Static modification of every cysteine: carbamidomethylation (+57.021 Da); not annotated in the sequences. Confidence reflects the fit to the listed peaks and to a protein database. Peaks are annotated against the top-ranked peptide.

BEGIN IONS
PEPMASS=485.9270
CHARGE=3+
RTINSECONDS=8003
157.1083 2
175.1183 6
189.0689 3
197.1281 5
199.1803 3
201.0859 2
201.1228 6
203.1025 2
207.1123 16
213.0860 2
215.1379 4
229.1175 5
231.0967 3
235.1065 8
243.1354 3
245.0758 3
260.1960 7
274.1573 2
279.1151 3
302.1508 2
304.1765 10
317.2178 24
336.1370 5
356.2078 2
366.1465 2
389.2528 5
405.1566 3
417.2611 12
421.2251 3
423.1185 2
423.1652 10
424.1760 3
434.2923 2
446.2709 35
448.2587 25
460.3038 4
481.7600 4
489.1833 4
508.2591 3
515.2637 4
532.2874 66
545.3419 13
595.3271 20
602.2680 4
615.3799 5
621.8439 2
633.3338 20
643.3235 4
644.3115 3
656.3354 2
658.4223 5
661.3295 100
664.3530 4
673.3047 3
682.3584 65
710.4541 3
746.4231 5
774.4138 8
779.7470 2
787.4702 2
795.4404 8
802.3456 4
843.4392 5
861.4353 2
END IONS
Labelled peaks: y2 +IK (260.1960); y3 +G (317.2178); y4 +M (448.2587); y5 +F (595.3271); y6 +S (682.3584); y7 +L (795.4404); b2 +RF (304.1765); b3 +L (417.2611); b4 +D (532.2874); b5 +E (661.3295); b6 +L (774.4138); y6-H2O (664.3530); b4-NH3 (515.2637); b5-H2O (643.3235); b7-H2O (843.4392); a5 (633.3338); a6 (746.4231); internal MG (189.0689); internal LS (201.1228); internal SF-CO (207.1123); internal EL-CO (215.1379); internal LD (229.1175); internal SF (235.1065); internal EL (243.1354); internal DE (245.0758); internal FM (279.1151); internal MGI (302.1508); internal FMG (336.1370); internal SFM (366.1465)
Top hit: RFLDELSFMGIK, 0.99
Elemental formula: C67H106N16O18S | Share of listed intensity explained: 73% | Protein: NYN domain-containing protein (aq_200, O66579) | Position in protein: 70-81 | Organism: Aquifex aeolicus | Residues the ladder does not order: R1-F2, I11-K12

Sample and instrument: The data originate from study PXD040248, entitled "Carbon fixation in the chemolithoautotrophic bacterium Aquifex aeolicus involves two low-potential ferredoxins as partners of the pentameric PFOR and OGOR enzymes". The sample originates from Aquifex aeolicus. Digested with trypsin. Spectra were recorded on Q Exactive using HCD fragmentation.